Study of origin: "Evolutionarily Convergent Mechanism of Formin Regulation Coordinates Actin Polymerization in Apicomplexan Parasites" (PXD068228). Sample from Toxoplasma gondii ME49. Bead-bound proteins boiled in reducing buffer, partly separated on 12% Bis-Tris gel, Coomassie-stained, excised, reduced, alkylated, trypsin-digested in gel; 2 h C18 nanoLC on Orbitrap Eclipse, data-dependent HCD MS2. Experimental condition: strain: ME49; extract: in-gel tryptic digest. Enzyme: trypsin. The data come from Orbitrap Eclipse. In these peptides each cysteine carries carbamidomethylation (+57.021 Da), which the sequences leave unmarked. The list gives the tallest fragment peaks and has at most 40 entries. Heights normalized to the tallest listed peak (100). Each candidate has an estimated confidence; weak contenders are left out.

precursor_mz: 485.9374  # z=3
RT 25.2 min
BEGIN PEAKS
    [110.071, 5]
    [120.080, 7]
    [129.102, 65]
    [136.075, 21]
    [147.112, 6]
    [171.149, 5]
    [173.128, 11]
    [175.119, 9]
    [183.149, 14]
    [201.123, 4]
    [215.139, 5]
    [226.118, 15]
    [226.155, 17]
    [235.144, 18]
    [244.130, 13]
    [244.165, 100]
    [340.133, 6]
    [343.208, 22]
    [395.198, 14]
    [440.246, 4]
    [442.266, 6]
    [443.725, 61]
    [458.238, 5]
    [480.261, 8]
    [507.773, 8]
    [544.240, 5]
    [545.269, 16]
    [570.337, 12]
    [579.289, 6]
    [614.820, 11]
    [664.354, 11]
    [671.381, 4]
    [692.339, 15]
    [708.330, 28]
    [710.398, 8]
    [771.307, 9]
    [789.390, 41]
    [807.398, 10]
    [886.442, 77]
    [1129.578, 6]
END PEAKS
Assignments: 175.119 (y1) | 343.208 (y3) | 458.238 (y4) | 545.269 (y5) | 692.339 (y6) | 789.390 (y7) | 395.198 (y7²⁺) | 886.442 (y8) | 443.725 (y8²⁺) | 507.773 (y9²⁺) | 614.820 (y11²⁺) | 664.354 (y12²⁺) | 442.266 (b4) | 480.261 (prec-NH3³⁺) | 226.155 (internal KP) | 244.130 (internal DK) | 544.240 (internal PPFSD) | 120.080 (F immonium)
Top candidate: KVVDKPPFSDAPR
Confidence in the match: confident
Formula: C66H106N18O19
Theoretical neutral mass: 1454.7882 Da
Mass error: +1.5 ppm
Cleavages seen: 10 of 12
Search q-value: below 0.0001
Source protein: Elongation factor 2 family protein (TGME49_286080, S8GGS4)
Species: Toxoplasma gondii
Precursor neutral mass: 1454.790 Da
Order taken from the database: V3-D4, A11-P12